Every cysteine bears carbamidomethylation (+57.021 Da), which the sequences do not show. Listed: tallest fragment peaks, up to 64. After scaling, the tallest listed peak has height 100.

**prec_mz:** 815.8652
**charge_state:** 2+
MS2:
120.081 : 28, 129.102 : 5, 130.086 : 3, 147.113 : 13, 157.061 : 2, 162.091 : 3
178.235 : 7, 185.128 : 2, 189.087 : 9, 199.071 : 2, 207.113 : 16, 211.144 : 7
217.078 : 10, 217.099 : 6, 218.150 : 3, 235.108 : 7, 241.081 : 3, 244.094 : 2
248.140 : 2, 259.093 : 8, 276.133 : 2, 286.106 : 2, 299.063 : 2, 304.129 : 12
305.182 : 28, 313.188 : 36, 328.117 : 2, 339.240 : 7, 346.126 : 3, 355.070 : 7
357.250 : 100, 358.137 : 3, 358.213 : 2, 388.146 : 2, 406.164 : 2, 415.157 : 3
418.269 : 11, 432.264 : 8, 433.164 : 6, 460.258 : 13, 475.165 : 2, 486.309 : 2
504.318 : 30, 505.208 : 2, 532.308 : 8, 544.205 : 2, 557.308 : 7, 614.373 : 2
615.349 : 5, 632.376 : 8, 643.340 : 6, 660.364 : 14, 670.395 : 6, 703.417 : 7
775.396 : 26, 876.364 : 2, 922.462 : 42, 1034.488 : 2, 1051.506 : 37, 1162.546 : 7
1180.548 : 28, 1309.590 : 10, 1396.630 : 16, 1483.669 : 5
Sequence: FSSEEEFDQNISAK
Chance of being right: 0.99
Mods: none
Formula: C70H103N17O28
Calculated mass: 1629.7158 Da
Precursor error: +0.0 ppm
Explained intensity: 53%
Bond coverage: 12 of 13
From protein: Uncharacterized protein LOC113495061 isoform X1 (LOC113495061, A0A7E5VME9)
Measured neutral mass: 1629.716 Da
Order not fixed by the main ion series: F1-S2
Explained peaks:
ion	m/z
y1	147.113
y2	218.150
y3	305.182
y4	418.269
y5	532.308
y6	660.364
y7	775.396
y8	922.462
y9	1051.506
y10	1180.548
y11	1309.590
y12	1396.630
b2	235.108
y1-H2O	129.102
y1-NH3	130.086
y6-NH3	643.340
y9-NH3	1034.488
y10-H2O	1162.546
b2-H2O	217.099
b3-H2O	304.129
a2	207.113
int EE-H2O	241.081
int DQ	244.094
int EE	259.093
int SEE	346.126
int DQN	358.137
int EEF	406.164
int SEEE	475.165
int FDQN	505.208
immonium F	120.081

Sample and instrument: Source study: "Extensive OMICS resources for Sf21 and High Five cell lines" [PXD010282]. The study covers Spodoptera frugiperda and Trichoplusia ni. Sample details: strain: High Five; material: cells; extract: tryptic peptides, high pH reversed-phase prefractionated; method: MaxQuant Andromeda peak list, HCD FTMS. The proteins were cleaved with trypsin. These are deconvoluted peaks, so an ion of higher charge, the precursor included, can appear at its 1+ m/z.